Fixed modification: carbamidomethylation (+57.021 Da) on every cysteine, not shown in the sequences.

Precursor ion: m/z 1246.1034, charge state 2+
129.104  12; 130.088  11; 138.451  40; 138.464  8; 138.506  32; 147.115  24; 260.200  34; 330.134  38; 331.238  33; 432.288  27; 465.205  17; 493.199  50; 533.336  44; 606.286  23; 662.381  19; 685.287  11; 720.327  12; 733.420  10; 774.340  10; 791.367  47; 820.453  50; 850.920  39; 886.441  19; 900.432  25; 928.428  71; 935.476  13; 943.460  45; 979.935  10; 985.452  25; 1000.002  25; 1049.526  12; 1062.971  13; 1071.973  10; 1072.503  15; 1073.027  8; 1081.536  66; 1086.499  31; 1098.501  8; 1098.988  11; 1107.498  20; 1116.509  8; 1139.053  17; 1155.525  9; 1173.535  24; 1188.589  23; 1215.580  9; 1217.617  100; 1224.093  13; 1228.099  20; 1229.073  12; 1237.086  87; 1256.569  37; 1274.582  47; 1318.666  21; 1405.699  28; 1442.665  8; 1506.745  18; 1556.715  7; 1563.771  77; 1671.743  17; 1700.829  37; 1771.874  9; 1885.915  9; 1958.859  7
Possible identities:
1. DVDYINAHGTSTPANDSAETTAIK (99%)
Mods: none
Theoretical neutral mass: 2490.1510 Da
Mass error: +16.5 ppm
Matched intensity: 88%
Cleavages seen: 22 of 23
Residues whose order the peaks leave open: P13-A14
Fragment assignments: 147.12 [y1 +K], 260.20 [y2 +I], 331.24 [y3 +A], 432.29 [y4 +T], 533.34 [y5 +T], 662.38 [y6 +E], 733.42 [y7 +A], 820.45 [y8 +S], 935.48 [y9 +D], 1049.53 [y10 +N], 1217.62 [y12 +PA], 1318.67 [y13 +T], 1405.70 [y14 +S], 1506.75 [y15 +T], 1563.77 [y16 +G], 1700.83 [y17 +H], 850.92 [y17^2+], 1771.87 [y18 +A], 886.44 [y18^2+], 1885.92 [y19 +N], 943.46 [y19^2+], 1000.00 [y20^2+ +I], 1081.54 [y21^2+ +Y], 1139.05 [y22^2+ +D], 1188.59 [y23^2+ +V], 330.13 [b3 +DVD], 493.20 [b4 +Y], 606.29 [b5 +I], 720.33 [b6 +N], 791.37 [b7 +A], 928.43 [b8 +H], 985.45 [b9 +G], 1086.50 [b10 +T], 1173.54 [b11 +S], 1274.58 [b12 +T], 1442.67 [b14 +PA], 1556.72 [b15 +N], 1671.74 [b16 +D], 1958.86 [b19 +SAE], 979.94 [b19^2+], 1116.51 [b22^2+ +TTA], 129.10 [y1-18], 130.09 [y1-17], 1073.03 [y21-17^2+], 774.34 [b7-17], 1155.53 [b11-18], 1256.57 [b12-18], 1071.97 [b21-18^2+], 1107.50 [b22-18^2+], 465.21 [a4], 900.43 [a8], 1237.09 [precursor-18^2+]

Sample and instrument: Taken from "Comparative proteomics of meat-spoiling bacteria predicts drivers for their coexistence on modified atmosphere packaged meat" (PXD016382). Experimental condition: material: bacterial cells; medium: meat simulation medium; time: exponential growth phase. Protease used: trypsin. The instrument was Q Exactive HF-X, and the fragmentation method was HCD.